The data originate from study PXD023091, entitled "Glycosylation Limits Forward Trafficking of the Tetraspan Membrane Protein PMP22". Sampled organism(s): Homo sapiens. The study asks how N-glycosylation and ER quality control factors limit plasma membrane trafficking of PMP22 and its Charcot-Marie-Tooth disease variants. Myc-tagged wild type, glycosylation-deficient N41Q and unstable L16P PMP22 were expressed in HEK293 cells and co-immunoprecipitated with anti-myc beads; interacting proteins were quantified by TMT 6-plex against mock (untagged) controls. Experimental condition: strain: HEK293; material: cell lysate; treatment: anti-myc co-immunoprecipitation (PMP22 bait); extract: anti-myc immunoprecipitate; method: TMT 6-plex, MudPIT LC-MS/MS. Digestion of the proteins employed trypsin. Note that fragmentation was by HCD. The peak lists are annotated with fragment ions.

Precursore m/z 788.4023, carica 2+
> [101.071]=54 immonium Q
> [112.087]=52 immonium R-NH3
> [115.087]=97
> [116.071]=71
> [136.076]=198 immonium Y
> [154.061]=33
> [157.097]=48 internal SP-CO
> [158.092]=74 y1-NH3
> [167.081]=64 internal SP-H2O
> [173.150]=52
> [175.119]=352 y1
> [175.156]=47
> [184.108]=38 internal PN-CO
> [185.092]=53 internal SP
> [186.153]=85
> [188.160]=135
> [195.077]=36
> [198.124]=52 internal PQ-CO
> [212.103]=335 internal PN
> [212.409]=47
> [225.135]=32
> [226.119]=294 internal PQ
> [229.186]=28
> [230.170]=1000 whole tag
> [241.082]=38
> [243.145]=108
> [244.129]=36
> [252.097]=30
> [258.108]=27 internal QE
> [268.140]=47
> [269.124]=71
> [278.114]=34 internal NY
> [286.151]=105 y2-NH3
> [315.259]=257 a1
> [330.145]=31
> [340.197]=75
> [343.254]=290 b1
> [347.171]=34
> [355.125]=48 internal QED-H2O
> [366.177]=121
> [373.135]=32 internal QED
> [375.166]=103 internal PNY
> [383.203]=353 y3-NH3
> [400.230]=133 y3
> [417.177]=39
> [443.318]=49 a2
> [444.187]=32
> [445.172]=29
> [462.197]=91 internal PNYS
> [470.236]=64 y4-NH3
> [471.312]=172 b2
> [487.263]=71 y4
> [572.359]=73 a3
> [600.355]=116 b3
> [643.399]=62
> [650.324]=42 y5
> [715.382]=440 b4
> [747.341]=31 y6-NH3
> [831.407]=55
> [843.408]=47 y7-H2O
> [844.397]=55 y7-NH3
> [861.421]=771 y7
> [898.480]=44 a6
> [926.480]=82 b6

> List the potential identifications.
(tmt)-LQEDPNYSPQR
Estimated probability: 99%

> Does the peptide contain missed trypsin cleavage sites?
Missed sites: 0.

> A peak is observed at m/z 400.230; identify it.
m/z 400.230: y3, the last 3 residues (PQR), charge 1+.